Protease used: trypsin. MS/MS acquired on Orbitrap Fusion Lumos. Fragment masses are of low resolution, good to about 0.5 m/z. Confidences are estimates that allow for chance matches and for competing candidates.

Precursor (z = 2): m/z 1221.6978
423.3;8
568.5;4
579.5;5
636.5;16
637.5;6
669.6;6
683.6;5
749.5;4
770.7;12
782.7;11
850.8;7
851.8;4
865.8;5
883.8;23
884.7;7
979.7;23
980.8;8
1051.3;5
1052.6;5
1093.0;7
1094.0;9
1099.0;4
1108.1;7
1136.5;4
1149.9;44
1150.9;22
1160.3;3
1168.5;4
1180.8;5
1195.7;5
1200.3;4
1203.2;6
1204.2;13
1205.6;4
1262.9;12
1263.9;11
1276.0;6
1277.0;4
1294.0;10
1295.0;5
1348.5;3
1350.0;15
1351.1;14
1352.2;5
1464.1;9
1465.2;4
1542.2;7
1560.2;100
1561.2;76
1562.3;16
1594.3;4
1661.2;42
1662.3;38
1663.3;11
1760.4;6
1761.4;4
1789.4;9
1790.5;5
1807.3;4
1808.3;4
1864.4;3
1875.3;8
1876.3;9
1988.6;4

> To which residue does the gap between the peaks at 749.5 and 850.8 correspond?
The gap is 101.3, which matches threonine (T), residue mass 101.0.

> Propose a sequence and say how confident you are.
DILLLDVTPLSLGIETLGGVFTR
Confidence: 99%

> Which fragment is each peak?
y_15 (1560.2) | y_15 isotope (1561.2) | y_11 (1149.9) | y_16 (1661.2) | y_16 isotope (1662.3) | b_8 (883.8) | y_9 (979.7) | y_11 isotope (1150.9) | y_6 (636.5) | y_13 (1350.0) | y_12 (1262.9) | b_7 (782.7) | y_12 isotope (1263.9) | b_12 (1294.0) | b_17-H2O (1789.4) | b_10 (1094.0) | y_18 isotope (1876.3) | b_14 (1464.1) | y_18 (1875.3) | y_3 (423.3) | b_8 isotope (884.7) | y_8 (850.8) | y_10 (1093.0) | y_15-H2O (1542.2) | b_12-H2O (1276.0) | y_6 isotope (637.5) | y_17 (1760.4) | b_8-H2O (865.8) | b_17-H2O isotope (1790.5) | b_11 (1180.8) | y_5 (579.5) | b_12 isotope (1295.0) | y_20^2+ (1051.3) | b_6 (683.6) | b_5 (568.5) | y_17 isotope (1761.4) | b_12-H2O isotope (1277.0) | b_17 (1807.3) | b_14 isotope (1465.2) | b_17 isotope (1808.3) | y_7 (749.5) | y_8 isotope (851.8) | b_18 (1864.4)